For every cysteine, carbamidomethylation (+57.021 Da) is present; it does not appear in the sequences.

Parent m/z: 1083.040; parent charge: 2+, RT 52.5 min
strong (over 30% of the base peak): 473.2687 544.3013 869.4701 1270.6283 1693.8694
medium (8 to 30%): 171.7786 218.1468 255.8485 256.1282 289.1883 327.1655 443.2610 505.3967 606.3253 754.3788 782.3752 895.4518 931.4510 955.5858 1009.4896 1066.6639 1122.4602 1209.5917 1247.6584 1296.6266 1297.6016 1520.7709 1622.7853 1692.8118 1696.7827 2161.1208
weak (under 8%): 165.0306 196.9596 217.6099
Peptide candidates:
* ITGQASSHLNAESPLDAPSAAK	90%
Mods: none | Calculated monoisotopic mass: 2164.0760 Da | Protein match: Golgi to ER traffic protein 2 (GET2, P40056) | Organism: Saccharomyces cerevisiae | Neutral mass: 2164.065 Da
Ion assignments: 544.3013 is y6; 473.2687 is y5; 1270.6283 is y13; 869.4701 is y9; 1009.4896 is b10; 1692.8118 is b17; 1520.7709 is y15; 895.4518 is b9; 1296.6266 is b13; 1209.5917 is b12; 327.1655 is int APSA; 782.3752 is b8; 754.3788 is a8; 256.1282 is int APS; 289.1883 is y3; 218.1468 is y2

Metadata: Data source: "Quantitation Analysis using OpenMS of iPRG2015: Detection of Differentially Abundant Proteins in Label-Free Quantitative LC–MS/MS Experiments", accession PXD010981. Sample origin: Saccharomyces cerevisiae. Benchmark study testing how statistical analysis affects the detection of differentially abundant proteins in label-free LC-MS/MS. Four samples with a constant yeast tryptic digest background were spiked with six proteins at different known amounts, and each sample was analysed in three acquisitions. This project holds the OpenMS analysis exported to mzTab. Protein digestion was performed with trypsin. Data were collected with HCD fragmentation on Q Exactive.